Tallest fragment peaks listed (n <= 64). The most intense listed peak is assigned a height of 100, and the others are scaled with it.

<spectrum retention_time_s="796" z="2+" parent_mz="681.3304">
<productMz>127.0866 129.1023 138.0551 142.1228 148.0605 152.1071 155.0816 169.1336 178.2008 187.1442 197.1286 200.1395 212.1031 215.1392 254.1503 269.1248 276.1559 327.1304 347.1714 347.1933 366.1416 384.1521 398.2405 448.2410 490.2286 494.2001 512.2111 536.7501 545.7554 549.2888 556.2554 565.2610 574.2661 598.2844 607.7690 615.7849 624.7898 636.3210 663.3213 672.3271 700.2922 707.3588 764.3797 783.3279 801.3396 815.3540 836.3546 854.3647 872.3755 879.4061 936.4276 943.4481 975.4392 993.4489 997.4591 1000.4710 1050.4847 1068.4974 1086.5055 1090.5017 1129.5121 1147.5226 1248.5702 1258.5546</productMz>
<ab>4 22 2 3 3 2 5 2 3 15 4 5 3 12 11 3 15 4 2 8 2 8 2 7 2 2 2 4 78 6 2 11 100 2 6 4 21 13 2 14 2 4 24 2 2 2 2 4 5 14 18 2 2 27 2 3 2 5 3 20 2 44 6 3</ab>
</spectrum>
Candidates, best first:
1. LTGPGGDGASTTAKE (0.99)
Elemental formula: C55H92N16O24; Monoisotopic mass: 1360.6470 Da; Precursor mass error: -0.6 ppm; Intensity explained: 86%; Cleavages seen: 14 of 14; From protein: Uncharacterized protein (LOC112272658, A0A2K1IX92); Taxon: Physcomitrium patens; Neutral mass: 1360.646 Da; Order not fixed by the main ion series: none
Fragment matches:
- y1, 148.0605
- y2, 276.1559
- y3, 347.1933
- y4, 448.2410
- y5, 549.2888
- y6, 636.3210
- y7, 707.3588
- y8, 764.3797
- y9, 879.4061
- y10, 936.4276
- y11, 993.4489
- y12, 1090.5017
- y12(2+), 545.7554
- y13, 1147.5226
- y13(2+), 574.2661
- y14, 1248.5702
- y14(2+), 624.7898
- b2, 215.1392
- b7, 598.2844
- b13, 1086.5055
- y11-H2O, 975.4392
- y12-H2O(2+), 536.7501
- y13-H2O, 1129.5121
- y13-H2O(2+), 565.2610
- y14-H2O(2+), 615.7849
- b2-H2O, 197.1286
- b3-H2O, 254.1503
- b12-H2O, 997.4591
- b13-H2O, 1068.4974
- a2, 187.1442
- precursor-H2O(2+), 672.3271
- GP-CO internal, 127.0866
- GP internal, 155.0816
- AK internal, 200.1395
- GPG internal, 212.1031
- GPGG internal, 269.1248
- PGGD internal, 327.1304
- PGGDG internal, 384.1521

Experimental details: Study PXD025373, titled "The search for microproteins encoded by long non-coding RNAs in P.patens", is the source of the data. The sample analysed here came from Physcomitrium patens. Sample details: material: gametophore; extract: endogenous peptides. Peptides analyzed as is, no protease digest. Mass spectrometer Q Exactive HF, fragmentation HCD.